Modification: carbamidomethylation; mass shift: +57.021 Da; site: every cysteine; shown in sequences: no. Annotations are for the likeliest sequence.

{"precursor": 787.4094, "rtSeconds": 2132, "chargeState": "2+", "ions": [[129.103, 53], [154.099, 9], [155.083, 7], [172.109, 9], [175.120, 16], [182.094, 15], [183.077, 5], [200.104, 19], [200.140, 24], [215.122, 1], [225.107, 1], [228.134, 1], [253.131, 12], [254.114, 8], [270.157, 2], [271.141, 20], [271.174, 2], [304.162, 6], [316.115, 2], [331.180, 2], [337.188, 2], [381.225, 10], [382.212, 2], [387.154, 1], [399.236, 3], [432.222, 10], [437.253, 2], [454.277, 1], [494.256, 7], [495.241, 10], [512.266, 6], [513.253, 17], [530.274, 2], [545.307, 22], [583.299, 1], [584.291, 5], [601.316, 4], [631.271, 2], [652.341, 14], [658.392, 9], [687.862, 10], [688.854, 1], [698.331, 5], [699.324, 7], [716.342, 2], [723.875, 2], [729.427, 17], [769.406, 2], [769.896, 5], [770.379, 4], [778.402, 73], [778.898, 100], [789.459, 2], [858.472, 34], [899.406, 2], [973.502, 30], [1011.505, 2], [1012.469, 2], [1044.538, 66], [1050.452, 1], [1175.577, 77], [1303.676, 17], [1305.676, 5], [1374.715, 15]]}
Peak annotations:
mz,ion
175.12,y1
304.16,y2
432.22,y3
545.31,y4
658.39,y5
729.43,y6
858.47,y7
973.50,y8
1044.54,y9
1175.58,y10
1303.68,y11
652.34,y11++
1374.72,y12
687.86,y12++
200.10,b2
271.14,b3
399.24,b4
530.27,b5
601.32,b6
716.34,b7
182.09,b2-H2O
183.08,b2-NH3
253.13,b3-H2O
254.11,b3-NH3
381.23,b4-H2O
382.21,b4-NH3
512.27,b5-H2O
513.25,b5-NH3
583.30,b6-H2O
584.29,b6-NH3
698.33,b7-H2O
899.41,b9-NH3
1011.51,b10-H2O
172.11,a2
778.40,precursor-H2O++
778.90,precursor-NH3++
200.14,internal-AK
316.12,internal-ADE
331.18,internal-AKM
387.15,internal-ADEA
Peptide: QAAKMADEAILQER (99%)
Elemental formula: C65H112N20O23S | Theoretical neutral mass: 1572.7930 Da | Bond coverage: 12 of 13 | From protein: Nuclear receptor coactivator 5 (NCOA5, Q9HCD5) | Residues: 312-325 | Precursor neutral mass: 1572.804 Da | Residues the ladder does not order: Q1-A2

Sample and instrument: Sample organism: Homo sapiens. Enzyme used for proteolysis: trypsin. Precursor fragmentation: HCD.